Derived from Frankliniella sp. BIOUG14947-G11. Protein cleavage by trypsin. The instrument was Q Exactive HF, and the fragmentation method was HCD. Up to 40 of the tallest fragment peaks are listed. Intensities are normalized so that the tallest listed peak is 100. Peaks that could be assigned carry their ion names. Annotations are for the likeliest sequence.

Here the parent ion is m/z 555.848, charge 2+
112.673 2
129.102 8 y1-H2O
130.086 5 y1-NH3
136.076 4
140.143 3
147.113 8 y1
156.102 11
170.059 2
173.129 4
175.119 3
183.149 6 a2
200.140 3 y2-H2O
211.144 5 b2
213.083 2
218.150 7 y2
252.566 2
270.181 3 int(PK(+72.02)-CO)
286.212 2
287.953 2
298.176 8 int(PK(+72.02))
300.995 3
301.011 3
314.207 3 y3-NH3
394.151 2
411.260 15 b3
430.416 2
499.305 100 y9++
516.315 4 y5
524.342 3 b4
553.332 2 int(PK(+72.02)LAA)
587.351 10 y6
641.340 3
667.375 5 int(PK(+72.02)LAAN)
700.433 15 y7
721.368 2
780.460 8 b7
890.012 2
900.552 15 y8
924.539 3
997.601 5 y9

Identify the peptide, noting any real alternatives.
LPK(+72.02)LAANLAK
Chance of being right: 0.90

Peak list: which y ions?
y1, y2, y5, y6, y7, y8 and y9.

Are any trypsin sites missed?
The peptide contains none.